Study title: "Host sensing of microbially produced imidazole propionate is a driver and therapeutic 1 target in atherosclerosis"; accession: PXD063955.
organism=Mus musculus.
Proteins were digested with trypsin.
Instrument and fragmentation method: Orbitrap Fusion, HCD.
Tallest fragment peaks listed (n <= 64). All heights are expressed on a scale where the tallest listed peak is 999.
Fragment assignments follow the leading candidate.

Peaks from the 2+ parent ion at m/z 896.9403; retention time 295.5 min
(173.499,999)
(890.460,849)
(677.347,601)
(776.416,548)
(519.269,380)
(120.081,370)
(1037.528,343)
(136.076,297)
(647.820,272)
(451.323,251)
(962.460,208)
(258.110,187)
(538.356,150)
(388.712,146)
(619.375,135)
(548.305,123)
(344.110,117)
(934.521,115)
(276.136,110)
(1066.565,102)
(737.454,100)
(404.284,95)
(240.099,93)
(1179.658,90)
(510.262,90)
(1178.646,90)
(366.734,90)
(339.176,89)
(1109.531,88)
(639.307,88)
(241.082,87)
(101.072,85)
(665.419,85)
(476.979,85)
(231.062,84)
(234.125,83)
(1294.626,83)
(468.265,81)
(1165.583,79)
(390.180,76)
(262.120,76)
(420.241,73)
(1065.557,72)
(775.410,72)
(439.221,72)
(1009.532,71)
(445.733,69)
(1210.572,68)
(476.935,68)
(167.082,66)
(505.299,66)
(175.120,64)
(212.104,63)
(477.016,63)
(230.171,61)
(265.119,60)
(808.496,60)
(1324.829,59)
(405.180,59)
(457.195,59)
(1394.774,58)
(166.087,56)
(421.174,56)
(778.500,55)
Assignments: 101.072: Q immonium | 120.081: F immonium | 136.076: Y immonium | 166.087: y1 | 390.180: int NFQ | 405.180: int FQE | 420.241: b1 | 421.174: int QEY | 548.305: b2 | 677.347: b3 | 776.416: b4 | 890.460: b5 | 1009.532: a6 | 1037.528: b6 | 1165.583: b7 | 1294.626: b8
Putative IDs:
1. (tmtpro)-DQEVNFQEYVAF (0.99)
Modifications: a TMTpro tag on the N-terminus
Formula: C76[13C]7H118N16[15N]2O26
Monoisotopic mass: 1791.8640 Da
Precursor error: +1.1 ppm
Matched intensity: 39%
Bonds covered: 9 of 11
Protein: Protein S100-A6 (S100a6, P14069)
Protein positions: 65-76
Species: Mus musculus
Termini: one end was not made by the enzyme
Residues the ladder does not order: Y9-A11